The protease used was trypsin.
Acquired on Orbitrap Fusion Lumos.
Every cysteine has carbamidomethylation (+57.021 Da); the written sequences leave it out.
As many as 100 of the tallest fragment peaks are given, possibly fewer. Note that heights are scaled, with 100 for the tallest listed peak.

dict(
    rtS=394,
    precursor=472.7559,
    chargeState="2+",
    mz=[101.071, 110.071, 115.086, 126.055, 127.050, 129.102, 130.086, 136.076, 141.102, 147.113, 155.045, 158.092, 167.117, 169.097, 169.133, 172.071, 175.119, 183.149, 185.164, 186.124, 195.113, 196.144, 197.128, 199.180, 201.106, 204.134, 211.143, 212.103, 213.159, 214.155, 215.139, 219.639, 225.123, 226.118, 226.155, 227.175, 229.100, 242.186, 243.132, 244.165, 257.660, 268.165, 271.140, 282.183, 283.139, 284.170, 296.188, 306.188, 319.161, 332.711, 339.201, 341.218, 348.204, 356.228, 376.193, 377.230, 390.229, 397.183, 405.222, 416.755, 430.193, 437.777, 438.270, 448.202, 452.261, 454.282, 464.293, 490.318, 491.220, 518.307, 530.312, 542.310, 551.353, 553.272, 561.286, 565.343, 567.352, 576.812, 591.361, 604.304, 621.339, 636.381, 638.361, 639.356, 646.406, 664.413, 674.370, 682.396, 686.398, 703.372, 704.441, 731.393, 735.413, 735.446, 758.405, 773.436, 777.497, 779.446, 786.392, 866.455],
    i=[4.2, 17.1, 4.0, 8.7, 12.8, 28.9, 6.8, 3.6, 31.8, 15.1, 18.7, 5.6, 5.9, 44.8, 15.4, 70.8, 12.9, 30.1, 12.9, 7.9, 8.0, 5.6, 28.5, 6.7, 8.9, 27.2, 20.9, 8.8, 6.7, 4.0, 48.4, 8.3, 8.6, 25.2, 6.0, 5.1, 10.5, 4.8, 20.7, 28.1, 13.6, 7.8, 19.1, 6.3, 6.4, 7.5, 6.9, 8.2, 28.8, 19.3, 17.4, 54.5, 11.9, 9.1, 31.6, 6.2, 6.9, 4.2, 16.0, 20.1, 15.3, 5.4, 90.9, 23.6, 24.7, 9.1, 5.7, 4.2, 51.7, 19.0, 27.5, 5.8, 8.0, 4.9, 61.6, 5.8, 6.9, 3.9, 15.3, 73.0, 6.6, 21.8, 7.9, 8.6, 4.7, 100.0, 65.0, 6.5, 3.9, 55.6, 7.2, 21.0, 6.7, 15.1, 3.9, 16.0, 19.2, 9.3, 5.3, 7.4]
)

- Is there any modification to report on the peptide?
  None.

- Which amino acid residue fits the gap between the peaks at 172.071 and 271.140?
  Gap 99.069: valine (V), residue mass 99.068.

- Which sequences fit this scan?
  {"GNVLLEDGK": 0.99}

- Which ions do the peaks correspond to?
  y1-H2O (129.102), y1-NH3 (130.086), y1 (147.113), b2-NH3 (155.045), b2 (172.071), y2-H2O (186.124), y2 (204.134), b3 (271.140), y3 (319.161), y4-H2O (430.193), y4 (448.202), y5 (561.286), y6 (674.370), y7 (773.436)

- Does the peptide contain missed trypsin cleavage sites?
  No missed sites.

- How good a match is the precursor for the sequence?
  Theory gives m/z 472.7560; the error is then -0.2 ppm.

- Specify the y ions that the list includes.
  y1, y2, y3, y4, y5, y6 and y7.

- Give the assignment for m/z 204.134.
  m/z 204.134 corresponds to y2, i.e. the last 2 residues (GK), charge 1+.